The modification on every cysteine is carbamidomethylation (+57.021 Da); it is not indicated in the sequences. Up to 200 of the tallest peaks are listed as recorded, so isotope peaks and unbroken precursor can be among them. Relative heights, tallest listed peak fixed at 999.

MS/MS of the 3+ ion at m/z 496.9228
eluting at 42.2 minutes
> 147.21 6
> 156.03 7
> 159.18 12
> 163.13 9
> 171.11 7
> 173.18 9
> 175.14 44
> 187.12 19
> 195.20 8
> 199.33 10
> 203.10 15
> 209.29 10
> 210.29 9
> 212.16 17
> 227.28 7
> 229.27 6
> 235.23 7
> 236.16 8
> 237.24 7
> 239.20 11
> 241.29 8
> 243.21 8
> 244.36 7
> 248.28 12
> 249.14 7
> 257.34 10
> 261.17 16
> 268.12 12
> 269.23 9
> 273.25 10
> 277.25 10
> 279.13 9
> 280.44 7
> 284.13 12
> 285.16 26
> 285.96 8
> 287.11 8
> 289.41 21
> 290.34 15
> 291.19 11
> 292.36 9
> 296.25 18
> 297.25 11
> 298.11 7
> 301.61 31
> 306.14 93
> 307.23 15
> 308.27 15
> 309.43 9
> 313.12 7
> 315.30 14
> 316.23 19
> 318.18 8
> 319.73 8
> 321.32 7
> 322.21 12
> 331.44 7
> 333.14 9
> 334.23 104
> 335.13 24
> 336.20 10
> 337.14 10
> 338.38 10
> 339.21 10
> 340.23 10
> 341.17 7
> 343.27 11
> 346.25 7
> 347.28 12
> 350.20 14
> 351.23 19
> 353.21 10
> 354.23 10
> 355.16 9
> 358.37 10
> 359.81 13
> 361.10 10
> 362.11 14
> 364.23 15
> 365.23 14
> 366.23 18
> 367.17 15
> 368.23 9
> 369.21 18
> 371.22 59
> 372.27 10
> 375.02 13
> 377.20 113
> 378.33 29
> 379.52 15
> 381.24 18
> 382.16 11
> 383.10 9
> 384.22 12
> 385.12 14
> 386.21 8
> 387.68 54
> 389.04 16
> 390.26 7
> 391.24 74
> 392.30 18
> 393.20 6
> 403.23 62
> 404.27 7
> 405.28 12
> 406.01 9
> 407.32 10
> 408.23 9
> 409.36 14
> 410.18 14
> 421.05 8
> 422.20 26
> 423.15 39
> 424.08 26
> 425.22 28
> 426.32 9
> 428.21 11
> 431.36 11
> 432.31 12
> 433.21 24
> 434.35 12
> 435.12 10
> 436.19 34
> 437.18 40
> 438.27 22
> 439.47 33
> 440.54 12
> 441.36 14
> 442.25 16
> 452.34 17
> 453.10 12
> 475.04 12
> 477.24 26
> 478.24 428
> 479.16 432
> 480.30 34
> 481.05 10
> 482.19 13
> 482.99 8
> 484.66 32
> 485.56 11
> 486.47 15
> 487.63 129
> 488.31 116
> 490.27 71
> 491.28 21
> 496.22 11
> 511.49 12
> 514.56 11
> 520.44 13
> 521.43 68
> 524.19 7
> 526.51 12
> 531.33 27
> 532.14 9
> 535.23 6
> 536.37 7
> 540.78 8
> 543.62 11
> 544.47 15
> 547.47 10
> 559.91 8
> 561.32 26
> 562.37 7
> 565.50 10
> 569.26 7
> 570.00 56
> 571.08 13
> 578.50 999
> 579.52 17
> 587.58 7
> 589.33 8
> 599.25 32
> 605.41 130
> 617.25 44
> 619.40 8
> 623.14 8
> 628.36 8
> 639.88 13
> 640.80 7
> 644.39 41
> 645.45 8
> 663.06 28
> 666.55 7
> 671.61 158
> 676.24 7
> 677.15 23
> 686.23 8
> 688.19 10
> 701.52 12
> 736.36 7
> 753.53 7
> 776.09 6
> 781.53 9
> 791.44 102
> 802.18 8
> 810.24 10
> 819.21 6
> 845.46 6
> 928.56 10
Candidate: FWNIFHLQPMR
Probability: 50%
Other contenders: FWNLFHLQPMR 50%
Observed mass: 1487.747 Da
Peak annotations (top candidate):
* 175.14 = y_1+
* 306.14 = y_2+
* 403.23 = y_3+
* 531.33 = y_4+
* 644.39 = y_5+
* 391.24 = y_6++
* 521.43 = y_8++
* 578.50 = y_9++
* 671.61 = y_10++
* 334.23 = b_2+
* 561.32 = b_4+
* 423.15 = b_6++
* 404.27 = y_3+ isotope
* 532.14 = y_4+ isotope
* 562.37 = b_4+ isotope
* 645.45 = y_5+ isotope

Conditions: This one is from Arabidopsis thaliana. Experimental condition: material: recombinant phototropin2 protein. The proteins had been digested by trypsin. Instrument used: LTQ Orbitrap. Fragmentation used: CID. Fragment masses are of low resolution, good to about 0.5 m/z.